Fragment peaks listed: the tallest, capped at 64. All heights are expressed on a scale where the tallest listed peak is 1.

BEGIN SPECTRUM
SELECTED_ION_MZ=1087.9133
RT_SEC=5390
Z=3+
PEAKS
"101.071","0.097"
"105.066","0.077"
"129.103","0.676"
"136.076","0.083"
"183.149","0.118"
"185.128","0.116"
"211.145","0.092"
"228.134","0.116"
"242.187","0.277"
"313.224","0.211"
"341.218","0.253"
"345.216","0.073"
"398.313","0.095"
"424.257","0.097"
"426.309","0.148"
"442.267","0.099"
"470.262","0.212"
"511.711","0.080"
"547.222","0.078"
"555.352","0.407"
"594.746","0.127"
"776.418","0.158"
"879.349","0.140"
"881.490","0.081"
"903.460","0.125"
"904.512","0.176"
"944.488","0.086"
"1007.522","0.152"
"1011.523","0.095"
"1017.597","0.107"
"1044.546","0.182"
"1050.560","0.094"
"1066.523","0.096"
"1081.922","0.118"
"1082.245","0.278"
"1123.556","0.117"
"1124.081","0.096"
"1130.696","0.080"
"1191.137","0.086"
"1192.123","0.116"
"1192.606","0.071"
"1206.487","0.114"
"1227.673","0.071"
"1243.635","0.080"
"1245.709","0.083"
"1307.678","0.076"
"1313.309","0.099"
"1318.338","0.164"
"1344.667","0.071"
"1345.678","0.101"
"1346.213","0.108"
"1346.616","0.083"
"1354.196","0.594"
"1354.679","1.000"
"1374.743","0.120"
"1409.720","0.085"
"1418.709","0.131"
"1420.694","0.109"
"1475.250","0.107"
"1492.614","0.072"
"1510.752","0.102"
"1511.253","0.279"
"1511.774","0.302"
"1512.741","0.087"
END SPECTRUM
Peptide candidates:
- LKAIEPNDYTGKVSEEIEDIIKKGETQTL, probable, 90%
Modifications: none
Calculated monoisotopic mass: 3260.7028 Da
Precursor mass error: +4.7 ppm
Protein: Gamma-glutamylcyclotransferase (GGCT, O75223)
Protein's organism: Homo sapiens
Observed mass: 3260.718 Da
Order not shown by the fragments: L1-K2, P6-D8, T10-I17, G24-L29
Fragment assignments: immonium Q at 101.071; immonium Y at 136.076; AI internal at 185.128; b2 at 242.187; b3 at 313.224; a4 at 398.313; b4 at 426.309; KAIE internal at 442.267; b5 at 555.352; y7 at 776.418; b8 at 881.490; y8 at 904.512; b17 2+ at 944.488; y27 3+ at 1007.522; y9 at 1017.597; b9 at 1044.546; y19-NH3 2+ at 1050.560; b19 2+ at 1066.523; p-H2O 3+ at 1081.922; p-NH3 3+ at 1082.245; y10 at 1130.696; y21 2+ at 1191.137; y11-H2O at 1227.673; b22 2+ at 1243.635; y11 at 1245.709; b23 2+ at 1307.678; y24-NH3 2+ at 1345.678; y24 2+ at 1354.196; y12 at 1374.743; y25-H2O 2+ at 1409.720; y25 2+ at 1418.709; y26 2+ at 1475.250; y27 2+ at 1510.752; y27 2+ isotope at 1511.253

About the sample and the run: organism=Homo sapiens. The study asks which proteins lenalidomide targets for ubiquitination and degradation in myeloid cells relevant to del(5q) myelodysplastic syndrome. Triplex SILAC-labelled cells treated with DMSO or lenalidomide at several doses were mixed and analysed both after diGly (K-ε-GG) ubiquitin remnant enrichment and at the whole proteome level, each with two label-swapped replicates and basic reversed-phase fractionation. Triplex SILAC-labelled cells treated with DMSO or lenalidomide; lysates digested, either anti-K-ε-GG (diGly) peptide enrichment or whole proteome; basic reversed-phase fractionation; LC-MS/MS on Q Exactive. Sample conditions: extract: whole proteome; method: triplex SILAC (light/medium/heavy), basic reversed-phase fractionation, Q Exactive; silac mix: light DMSO, medium lenalidomide 1 uM, heavy lenalidomide 10 uM; fraction: 11. Dissociation method: HCD.